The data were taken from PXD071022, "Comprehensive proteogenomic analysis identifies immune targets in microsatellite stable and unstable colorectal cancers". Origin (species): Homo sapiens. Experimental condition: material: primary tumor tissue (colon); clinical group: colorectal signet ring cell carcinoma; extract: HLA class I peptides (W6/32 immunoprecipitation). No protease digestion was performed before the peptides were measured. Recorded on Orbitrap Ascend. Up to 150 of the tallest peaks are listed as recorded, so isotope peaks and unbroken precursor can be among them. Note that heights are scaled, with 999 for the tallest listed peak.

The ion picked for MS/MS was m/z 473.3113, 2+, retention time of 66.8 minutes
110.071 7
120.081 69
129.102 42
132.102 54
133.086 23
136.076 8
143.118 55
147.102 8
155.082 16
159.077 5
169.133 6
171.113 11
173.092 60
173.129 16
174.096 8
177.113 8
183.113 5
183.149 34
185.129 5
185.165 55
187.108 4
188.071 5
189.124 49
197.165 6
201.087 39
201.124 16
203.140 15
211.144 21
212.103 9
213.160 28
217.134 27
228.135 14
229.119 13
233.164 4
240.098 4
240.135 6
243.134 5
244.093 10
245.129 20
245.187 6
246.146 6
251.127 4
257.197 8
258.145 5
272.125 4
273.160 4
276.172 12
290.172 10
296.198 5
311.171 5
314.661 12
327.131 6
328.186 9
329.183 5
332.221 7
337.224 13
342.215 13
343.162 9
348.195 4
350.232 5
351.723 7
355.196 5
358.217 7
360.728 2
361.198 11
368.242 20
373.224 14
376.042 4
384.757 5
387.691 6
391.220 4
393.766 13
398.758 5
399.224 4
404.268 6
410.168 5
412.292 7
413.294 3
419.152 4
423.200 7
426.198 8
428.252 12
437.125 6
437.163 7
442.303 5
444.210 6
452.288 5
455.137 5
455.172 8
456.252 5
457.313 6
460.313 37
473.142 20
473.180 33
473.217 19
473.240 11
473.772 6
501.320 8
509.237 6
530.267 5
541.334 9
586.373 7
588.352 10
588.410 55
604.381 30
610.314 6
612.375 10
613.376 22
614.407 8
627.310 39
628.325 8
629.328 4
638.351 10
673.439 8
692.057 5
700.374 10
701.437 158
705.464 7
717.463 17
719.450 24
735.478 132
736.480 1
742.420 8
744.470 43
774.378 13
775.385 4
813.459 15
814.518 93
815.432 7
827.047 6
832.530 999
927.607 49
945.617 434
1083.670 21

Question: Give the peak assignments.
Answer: y1 at 132.102; y2 at 245.187; y3 at 332.221; y4 at 460.313; y5 at 588.410; y6 at 735.478; y6^2 at 368.242; y7 at 832.530; b2 at 211.144; b3 at 358.217; b5 at 614.407; b6 at 701.437; b7 at 814.518; y4-H2O at 442.303; y6-H2O at 717.463; b6-H2O^2 at 342.215; b7-H2O^2 at 398.758; a2 at 183.149; a6 at 673.439; prec at 945.617; internal-SL-CO at 173.129; internal-SL-H2O at 183.113; internal-SL at 201.124; internal-PF-CO at 217.134; internal-PF at 245.129; internal-KK at 257.197; internal-FK at 276.172; internal-PFK at 373.224; internal-FKK at 404.268; internal-KKSL at 457.313; internal-PFKK at 501.320; internal-PFKKS at 588.352; F immonium at 120.081; y6 13C at 736.480

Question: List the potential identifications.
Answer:
#1 LPFKKSLL (prob. 0.99)